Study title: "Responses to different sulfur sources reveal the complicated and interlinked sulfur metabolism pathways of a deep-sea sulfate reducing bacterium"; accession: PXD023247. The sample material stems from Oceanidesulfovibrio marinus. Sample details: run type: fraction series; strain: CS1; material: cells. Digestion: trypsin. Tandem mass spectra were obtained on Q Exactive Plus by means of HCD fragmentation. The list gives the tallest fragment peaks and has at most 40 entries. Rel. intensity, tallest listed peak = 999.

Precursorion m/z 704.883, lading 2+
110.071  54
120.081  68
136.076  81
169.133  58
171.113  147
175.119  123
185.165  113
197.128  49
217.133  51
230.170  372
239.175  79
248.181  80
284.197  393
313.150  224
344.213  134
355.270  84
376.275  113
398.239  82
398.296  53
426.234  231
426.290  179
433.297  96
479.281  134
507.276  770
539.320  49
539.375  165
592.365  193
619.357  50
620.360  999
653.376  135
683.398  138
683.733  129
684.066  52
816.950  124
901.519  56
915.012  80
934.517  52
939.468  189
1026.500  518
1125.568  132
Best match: LGLVSGNDFAFLR 99%
Modified residues: none
Formula: C65H101N17O18
Bond coverage: 6 of 12
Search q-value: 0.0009
Observed mass: 1407.751 Da
Residues whose order the peaks leave open: L1-G2, G6-D8, F9-L12
Fragment assignments:
* 1026.500 = y9
* 284.197 = b3
* 939.468 = y8
* 171.113 = b2
* 653.376 = y5
* 1125.568 = y10
* 175.119 = y1
* 120.081 = immonium F